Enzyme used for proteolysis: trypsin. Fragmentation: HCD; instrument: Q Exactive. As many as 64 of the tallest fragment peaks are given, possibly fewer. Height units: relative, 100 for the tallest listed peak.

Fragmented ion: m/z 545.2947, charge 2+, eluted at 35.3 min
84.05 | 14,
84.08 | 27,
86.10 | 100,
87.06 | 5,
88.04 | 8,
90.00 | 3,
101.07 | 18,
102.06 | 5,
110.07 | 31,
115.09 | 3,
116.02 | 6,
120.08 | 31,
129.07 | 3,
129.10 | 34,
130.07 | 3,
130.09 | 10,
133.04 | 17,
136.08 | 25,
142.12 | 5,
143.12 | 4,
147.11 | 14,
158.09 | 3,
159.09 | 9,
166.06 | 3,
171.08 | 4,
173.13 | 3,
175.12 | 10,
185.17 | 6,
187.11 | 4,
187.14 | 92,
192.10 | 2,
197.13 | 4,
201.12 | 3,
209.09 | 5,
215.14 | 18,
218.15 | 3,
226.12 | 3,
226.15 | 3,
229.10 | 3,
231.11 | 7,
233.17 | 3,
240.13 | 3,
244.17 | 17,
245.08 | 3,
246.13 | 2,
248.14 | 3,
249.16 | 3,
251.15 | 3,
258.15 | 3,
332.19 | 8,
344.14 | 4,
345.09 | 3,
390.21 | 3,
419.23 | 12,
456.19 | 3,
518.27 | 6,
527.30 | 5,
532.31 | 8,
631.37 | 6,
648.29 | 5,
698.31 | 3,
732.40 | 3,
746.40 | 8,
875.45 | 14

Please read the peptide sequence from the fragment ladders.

The precursor ion (m/z 545.2947, charge 2+) has a neutral mass of 1088.575 Da.

y fragments, read from the C-terminus, starting with one water and one proton (19.018):
y1 147.11: +128.09 = K
y3 332.19: +185.08 = tentatively A + N, or G + Q, order unknown
y4 419.23: +87.04 = S
y5 532.31: +113.08 = L/I
y6 631.37: +99.06 = V
y7 746.40: +115.03 = D
y8 875.45: +129.05 = E
Step from the last y ion to MH+: 214.13 = tentatively L/I + T, order unknown

That gives <214.13>EDVLS<185.08>K; these steps do not settle the rest. Mass does not tell L from I, so L stands for either.

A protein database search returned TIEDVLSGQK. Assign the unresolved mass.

214.13 Da is TI, whose residues add up to 214.132.
185.08 Da is GQ, whose residues add up to 185.080.
The peptide's calculated mass is 1088.571 Da.

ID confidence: 99%
Peaks accounted for: imm(E-H2O) = 84.05; imm(K-NH3) = 84.08; imm(L/I) = 86.10; imm(D) = 88.04; imm(Q) = 101.07; imm(E) = 102.06; y1-H2O = 129.10; y1-NH3 = 130.09; y1 = 147.11; internal LS-CO = 173.13; a2 = 187.14; b2-H2O = 197.13; internal LS = 201.12; b2 = 215.14; internal ED = 245.08; y2-NH3 = 258.15; y3 = 332.19; internal EDV = 344.14; y4 = 419.23; y5 = 532.31; y6 = 631.37; y7 = 746.40; y8 = 875.45